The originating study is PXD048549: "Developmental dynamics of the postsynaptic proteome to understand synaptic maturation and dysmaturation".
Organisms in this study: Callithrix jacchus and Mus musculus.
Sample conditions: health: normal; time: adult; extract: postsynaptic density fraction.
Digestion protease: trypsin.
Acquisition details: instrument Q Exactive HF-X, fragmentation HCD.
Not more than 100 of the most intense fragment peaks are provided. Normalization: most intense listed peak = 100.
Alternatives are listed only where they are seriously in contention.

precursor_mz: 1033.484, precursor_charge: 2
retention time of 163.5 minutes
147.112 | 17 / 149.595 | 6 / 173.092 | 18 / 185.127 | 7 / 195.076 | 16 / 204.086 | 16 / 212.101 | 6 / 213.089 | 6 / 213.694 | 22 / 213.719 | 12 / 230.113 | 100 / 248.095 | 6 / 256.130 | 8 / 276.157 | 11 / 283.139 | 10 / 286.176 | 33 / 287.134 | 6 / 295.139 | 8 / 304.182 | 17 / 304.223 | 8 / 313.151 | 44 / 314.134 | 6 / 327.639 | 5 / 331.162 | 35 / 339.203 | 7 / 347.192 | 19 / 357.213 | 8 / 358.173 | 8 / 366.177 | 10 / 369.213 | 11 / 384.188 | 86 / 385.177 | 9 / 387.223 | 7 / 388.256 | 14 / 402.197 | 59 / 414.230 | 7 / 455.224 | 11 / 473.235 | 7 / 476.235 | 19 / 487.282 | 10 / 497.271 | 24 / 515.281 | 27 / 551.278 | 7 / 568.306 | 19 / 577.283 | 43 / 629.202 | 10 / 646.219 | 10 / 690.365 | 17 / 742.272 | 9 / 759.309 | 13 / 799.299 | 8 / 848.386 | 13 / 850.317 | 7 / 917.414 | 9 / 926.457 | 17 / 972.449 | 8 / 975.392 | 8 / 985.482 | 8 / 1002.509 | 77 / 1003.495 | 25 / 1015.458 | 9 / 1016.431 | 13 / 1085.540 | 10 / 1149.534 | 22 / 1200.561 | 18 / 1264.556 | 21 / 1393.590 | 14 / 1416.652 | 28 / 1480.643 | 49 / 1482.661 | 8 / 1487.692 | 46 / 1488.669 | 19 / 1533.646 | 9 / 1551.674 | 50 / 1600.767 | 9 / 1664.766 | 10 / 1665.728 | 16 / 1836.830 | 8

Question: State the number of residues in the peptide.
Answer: It contains 19 residues.

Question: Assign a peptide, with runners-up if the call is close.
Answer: TQTAIASEDM[Oxidation]PNTLTEAEK
Assignment confidence: 99%
Could also be: nothing close

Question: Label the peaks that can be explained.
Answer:
147.112  y1
173.092  int TA
185.127  int AI
212.101  b2-H2O
213.089  b2-NH3
230.113  b2
276.157  y2
286.176  int TAI
313.151  b3-H2O
314.134  b3-NH3
331.162  b3
347.192  y3
357.213  int TAIA
384.188  b4-H2O
385.177  b4-NH3
402.197  b4
476.235  y4
497.271  b5-H2O
515.281  b5
568.306  b6-H2O
577.283  y5
690.365  y6
917.414  b9
985.482  y9-NH3
1002.509  y9
1085.540  y10-CH4SO
1149.534  y10
1264.556  y11
1393.590  y12
1416.652  y13-CH4SO
1480.643  y13
1533.646  y14-H2O
1551.674  y14
1600.767  y15-CH4SO
1664.766  y15
1836.830  y17

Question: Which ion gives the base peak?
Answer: m/z 230.113 represents b2, namely the first 2 residues (TQ), charge 1+.